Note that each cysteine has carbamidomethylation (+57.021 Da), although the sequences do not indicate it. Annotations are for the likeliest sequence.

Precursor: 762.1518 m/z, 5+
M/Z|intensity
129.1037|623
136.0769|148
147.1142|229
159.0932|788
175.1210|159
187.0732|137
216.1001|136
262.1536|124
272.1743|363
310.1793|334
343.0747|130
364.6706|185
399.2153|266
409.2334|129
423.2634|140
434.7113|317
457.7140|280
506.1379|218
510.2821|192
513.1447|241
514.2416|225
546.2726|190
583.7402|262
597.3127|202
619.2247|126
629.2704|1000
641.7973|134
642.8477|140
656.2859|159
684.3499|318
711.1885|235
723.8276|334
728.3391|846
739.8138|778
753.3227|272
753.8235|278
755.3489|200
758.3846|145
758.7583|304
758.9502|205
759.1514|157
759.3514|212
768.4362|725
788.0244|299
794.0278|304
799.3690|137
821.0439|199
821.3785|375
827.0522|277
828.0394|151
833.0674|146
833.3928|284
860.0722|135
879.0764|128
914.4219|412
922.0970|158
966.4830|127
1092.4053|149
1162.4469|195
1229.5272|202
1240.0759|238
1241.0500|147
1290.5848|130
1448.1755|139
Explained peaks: y1+ +R at 175.1210, y2+ +S at 262.1536, y3+ +H at 399.2153, y4+ +D at 514.2416, y5+ +D at 629.2704, y6+ +V at 728.3391, y6++ at 364.6706, y7+ +W at 914.4219, y7++ at 457.7140, y10+ +GEE at 1229.5272, y22+++ at 833.0674, b13++ at 799.3690, b20+++ at 794.0278, b21++ +V at 1240.0759, b21+++ at 827.0522, b22+++ +V at 860.0722, b23+++ +G at 879.0764, b24+++ +E at 922.0970, y11-NH3++ at 656.2859, y25-NH3++ at 1448.1755, prec-NH3^5 at 758.7583, imm W at 159.0932
Putative peptide: (+43.01)-WSSTHPRRCVTEGQGDRQPTVVGEEWVDDHSR (very likely)
Modifications: carbamylation on the N-terminus
Elemental formula: C158H240N54O55S
Calculated mass: 3805.7364 Da
Mass error: -3.6 ppm
Share of listed intensity explained: 39%
Cleavages seen: 14 of 31
Observed mass: 3805.723 Da
Order taken from the database: W1-V10, T11-G13, Q14-T20

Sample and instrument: Taxonomy: Homo sapiens. The fragments were produced by HCD.